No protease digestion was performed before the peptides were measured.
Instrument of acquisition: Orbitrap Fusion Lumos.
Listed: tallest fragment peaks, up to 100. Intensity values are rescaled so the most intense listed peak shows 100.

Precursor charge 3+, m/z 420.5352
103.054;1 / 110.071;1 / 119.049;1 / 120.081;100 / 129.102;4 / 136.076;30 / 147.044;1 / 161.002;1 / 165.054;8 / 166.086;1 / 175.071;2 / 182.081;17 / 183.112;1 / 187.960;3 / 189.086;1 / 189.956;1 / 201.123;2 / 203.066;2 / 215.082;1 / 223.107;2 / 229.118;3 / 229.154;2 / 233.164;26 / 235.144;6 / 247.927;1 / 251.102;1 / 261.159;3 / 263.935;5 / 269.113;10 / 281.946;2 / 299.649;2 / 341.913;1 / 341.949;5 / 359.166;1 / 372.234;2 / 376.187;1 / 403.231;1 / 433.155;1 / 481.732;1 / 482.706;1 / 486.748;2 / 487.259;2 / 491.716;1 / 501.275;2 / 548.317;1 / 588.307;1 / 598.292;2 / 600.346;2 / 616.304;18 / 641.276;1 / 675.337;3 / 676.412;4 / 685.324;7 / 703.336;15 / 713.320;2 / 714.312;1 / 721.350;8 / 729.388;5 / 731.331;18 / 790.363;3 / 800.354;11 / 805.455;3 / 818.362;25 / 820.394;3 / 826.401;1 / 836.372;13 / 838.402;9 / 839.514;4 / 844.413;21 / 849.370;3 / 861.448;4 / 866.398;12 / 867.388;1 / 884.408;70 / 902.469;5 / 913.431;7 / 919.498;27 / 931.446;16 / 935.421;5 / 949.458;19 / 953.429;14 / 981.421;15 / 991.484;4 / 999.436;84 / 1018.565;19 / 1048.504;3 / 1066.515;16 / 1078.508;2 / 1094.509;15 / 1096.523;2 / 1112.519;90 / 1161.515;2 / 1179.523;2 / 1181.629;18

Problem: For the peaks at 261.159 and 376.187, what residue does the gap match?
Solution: Observed 115.028, residue mass 115.027, matched to aspartate (D).

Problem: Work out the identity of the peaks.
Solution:
  182.081 y(1) +Y
  269.113 y(2) +S
  641.276 y(5) +KED
  884.408 y(7) +SR
  999.436 y(8) +D
  1112.519 y(9) +L
  261.159 b(2) +FL
  376.187 b(3) +D
  991.484 b(8)
  1078.508 b(9) +S
  251.102 y(2)-H2O
  866.398 y(7)-H2O
  867.388 y(7)-NH3
  981.421 y(8)-H2O
  1094.509 y(9)-H2O
  233.164 a(2)
  175.071 int. DS-CO
  201.123 int. LD-CO
  203.066 int. DS
  229.118 int. LD
  359.166 int. DSR
  372.234 int. SRK
  487.259 int. DSRK
  501.275 int. SRKE
  120.081 immonium F
  136.076 immonium Y

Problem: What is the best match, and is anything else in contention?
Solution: FLDSRKEDSY (99%)

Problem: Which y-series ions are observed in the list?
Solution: y1, y2, y5, y7, y8 and y9.

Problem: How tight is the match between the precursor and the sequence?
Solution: Theoretical m/z 420.5349; mass error +0.6 ppm.

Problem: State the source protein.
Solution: ZZ-type zinc finger-containing protein 3 (ZZZ3, Q8IYH5), residues 252 to 261.